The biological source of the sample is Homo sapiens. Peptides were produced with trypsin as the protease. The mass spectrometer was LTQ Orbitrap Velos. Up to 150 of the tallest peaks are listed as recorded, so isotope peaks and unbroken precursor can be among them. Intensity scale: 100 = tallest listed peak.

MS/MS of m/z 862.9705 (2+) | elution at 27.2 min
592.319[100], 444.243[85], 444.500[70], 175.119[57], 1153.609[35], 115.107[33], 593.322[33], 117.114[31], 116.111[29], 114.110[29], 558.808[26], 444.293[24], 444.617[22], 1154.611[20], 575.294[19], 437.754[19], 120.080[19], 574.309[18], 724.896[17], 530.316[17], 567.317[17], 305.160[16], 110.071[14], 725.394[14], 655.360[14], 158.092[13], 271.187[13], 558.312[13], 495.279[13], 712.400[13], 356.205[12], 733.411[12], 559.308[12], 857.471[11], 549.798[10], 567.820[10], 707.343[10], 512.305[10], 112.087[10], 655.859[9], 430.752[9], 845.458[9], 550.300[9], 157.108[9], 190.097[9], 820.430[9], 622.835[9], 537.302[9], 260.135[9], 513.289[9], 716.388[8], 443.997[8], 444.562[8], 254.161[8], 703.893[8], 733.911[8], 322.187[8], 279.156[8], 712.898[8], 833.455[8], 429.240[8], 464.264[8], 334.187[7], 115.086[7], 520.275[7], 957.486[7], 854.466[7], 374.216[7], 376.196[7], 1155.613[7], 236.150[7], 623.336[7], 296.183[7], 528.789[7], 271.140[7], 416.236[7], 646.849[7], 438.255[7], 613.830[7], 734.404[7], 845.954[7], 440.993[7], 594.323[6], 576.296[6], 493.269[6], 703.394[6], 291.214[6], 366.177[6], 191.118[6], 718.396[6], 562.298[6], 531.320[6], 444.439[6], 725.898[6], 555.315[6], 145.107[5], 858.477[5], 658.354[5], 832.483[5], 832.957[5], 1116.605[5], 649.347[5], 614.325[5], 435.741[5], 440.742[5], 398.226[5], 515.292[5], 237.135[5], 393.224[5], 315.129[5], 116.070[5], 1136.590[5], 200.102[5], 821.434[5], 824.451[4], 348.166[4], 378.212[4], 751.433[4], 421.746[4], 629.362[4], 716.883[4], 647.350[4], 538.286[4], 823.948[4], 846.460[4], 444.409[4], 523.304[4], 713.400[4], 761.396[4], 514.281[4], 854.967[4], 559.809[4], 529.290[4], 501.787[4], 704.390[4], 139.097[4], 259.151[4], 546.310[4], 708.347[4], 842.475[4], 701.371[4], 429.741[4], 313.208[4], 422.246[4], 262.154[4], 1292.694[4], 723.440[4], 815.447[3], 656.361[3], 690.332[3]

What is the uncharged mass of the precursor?
It is 1723.926 Da, since (m/z − 1.00728) × 2 gives that value.

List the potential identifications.
[iTRAQ4plex]-DRRPVHLDQAAFR
Certainty: 0.99

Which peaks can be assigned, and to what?
110.071 imm H, 112.087 imm R-17, 114.110 tag reporter, 115.107 tag reporter, 116.111 tag reporter, 117.114 tag reporter, 120.080 imm F, 145.107 cleaved tag, 157.108 y1-18, 158.092 y1-17, 175.119 y1, 200.102 QA internal, 237.135 VH internal, 254.161 RP internal, 260.135 b1, 271.140 QAA internal, 305.160 y2-17, 313.208 RR internal, 315.129 DQA internal, 322.187 y2, 334.187 PVH internal, 366.177 HLD internal, 376.196 y3-17, 393.224 y3, 398.226 b2-18, 416.236 b2, 464.264 y4, 555.315 b3-17, 558.312 b8-18^2, 558.808 b8-17^2, 559.308 b8-17^2+i, 559.809 b8-17^2+2i, 562.298 PVHLD internal, 567.317 b8^2, 567.820 b8^2+i, 575.294 y5-17, 576.296 y5-17+i, 592.319 y5, 593.322 y5+i, 594.323 y5+2i, 622.835 b9-17^2, 623.336 b9-17^2+i, 646.849 y11-17^2, 647.350 y11-17^2+i, 655.360 y11^2, 655.859 y11^2+i, 656.361 y11^2+2i, 658.354 b10-17^2, 707.343 y6, 708.347 y6+i, 724.896 y12-17^2, 725.394 y12-17^2+i, 725.898 y12-17^2+2i, 733.411 y12^2, 733.911 y12^2+i, 751.433 b5-17, 820.430 y7, 821.434 y7+i, 854.466 parent-17^2, 854.967 parent-17^2+i, 957.486 y8, 1116.605 b8-17, 1136.590 y10-17, 1153.609 y10, 1154.611 y10+i, 1155.613 y10+2i, 1292.694 y11-17

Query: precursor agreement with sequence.
The error is -5.1 ppm, given a calculated m/z of 862.9749.

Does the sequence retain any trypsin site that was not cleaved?
1, C-terminal to R2.

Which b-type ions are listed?
b1, b2 and b8.

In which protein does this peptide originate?
5'-3' exoribonuclease 2 (XRN2, Q9H0D6), residues 804 to 816.